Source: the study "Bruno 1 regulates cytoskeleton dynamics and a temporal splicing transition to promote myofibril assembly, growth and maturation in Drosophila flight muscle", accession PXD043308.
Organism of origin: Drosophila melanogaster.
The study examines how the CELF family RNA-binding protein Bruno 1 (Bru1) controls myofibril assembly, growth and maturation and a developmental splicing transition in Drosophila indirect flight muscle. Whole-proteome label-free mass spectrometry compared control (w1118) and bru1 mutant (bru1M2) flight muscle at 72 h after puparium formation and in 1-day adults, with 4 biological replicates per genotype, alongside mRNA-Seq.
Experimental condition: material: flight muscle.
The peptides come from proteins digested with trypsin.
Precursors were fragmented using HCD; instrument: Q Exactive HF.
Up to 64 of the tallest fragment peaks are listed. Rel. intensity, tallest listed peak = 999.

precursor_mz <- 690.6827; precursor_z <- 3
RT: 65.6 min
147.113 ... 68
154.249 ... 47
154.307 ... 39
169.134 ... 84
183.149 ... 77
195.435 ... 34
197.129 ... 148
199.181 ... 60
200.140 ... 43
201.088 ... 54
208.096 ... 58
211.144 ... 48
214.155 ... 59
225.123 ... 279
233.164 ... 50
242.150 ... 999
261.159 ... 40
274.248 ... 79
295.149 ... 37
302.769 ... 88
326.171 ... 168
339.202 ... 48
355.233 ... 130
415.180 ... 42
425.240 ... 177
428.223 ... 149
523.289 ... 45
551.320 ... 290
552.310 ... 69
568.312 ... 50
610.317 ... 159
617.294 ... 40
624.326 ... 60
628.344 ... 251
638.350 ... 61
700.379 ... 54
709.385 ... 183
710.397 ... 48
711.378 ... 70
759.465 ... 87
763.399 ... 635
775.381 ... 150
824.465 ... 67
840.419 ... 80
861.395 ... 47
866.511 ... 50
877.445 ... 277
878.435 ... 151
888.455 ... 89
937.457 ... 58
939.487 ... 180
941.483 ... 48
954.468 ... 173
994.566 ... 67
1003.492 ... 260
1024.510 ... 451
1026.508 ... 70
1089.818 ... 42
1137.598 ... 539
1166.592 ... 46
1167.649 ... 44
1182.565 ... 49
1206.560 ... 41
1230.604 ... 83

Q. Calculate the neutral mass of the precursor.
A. By the relation M = (m/z − 1.00728) × 3, M is 2069.026 Da.

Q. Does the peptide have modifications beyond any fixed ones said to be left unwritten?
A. Yes, report oxidation on M13.

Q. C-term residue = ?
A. Lysine, i.e. K.

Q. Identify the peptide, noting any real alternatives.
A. VPLDVNAMNIDLM[Oxidation]SISGHK
Confidence: 99%

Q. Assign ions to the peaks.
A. 147.113 -> y1, 169.134 -> a2, 197.129 -> b2, 326.171 -> internal-PLD, 425.240 -> b4, 428.223 -> y4, 523.289 -> y5-H2O, 610.317 -> internal-PLDVNA, 628.344 -> y6, 638.350 -> b6, 709.385 -> b7, 711.378 -> y7-CH4SO, 775.381 -> y7, 824.465 -> y8-CH4SO, 840.419 -> b8, 888.455 -> y8, 937.457 -> y17²⁺, 939.487 -> y9-CH4SO, 954.468 -> b9, 1003.492 -> y9, 1182.565 -> b11, 1230.604 -> y11

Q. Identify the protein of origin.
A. Cysteine desulfurase, mitochondrial (Nfs1, Q9VKD3), residues 245 to 263.

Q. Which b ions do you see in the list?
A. b2, b4, b6, b7, b8, b9 and b11.

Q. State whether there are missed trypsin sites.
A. There are none.